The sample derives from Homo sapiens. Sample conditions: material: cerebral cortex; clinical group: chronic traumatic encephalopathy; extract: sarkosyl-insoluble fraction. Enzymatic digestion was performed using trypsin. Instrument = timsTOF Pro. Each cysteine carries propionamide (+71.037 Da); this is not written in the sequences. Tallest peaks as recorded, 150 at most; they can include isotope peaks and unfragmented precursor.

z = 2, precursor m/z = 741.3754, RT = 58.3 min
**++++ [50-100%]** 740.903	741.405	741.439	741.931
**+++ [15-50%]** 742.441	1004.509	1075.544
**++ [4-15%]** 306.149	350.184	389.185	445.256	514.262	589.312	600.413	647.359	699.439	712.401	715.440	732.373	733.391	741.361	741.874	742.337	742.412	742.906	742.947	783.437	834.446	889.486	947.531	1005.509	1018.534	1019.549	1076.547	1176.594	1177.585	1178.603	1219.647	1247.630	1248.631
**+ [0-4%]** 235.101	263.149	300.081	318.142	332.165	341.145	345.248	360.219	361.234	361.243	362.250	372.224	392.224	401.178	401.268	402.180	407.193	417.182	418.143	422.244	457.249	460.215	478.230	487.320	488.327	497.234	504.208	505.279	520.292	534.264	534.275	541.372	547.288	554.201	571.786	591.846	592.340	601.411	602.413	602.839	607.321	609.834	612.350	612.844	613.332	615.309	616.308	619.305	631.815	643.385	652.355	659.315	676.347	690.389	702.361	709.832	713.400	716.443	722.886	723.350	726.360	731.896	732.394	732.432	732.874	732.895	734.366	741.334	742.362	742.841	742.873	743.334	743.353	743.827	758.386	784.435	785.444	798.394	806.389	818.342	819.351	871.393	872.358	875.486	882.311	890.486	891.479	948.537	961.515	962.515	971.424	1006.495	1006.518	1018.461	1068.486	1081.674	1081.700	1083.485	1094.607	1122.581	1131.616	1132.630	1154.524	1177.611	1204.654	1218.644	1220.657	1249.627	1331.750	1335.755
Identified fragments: 487.320 y5 | 600.413 y6 | 715.440 y7 | 889.486 y8 | 1004.509 y9 | 1075.544 y10 | 1176.594 y11 | 1247.630 y12 | 306.149 b3 | 407.193 b4 | 478.230 b5 | 615.309 y12-H2O²⁺ | 389.185 b4-H2O | 460.215 b5-H2O | 601.411 y6+i | 716.443 y7+i | 890.486 y8+i | 1005.509 y9+i | 1006.518 y9+2i | 1076.547 y10+i | 1248.631 y12+i | 1249.627 y12+2i
Sequence: AYATADCDLGAVLK
Estimated probability: 0.99
Formula: C64H104N16O22S
Calculated mass: 1480.7232 Da
Mass error: +8.8 ppm
Intensity explained: 18%
Neutral mass: 1480.736 Da
Cleavage: one end was not made by the enzyme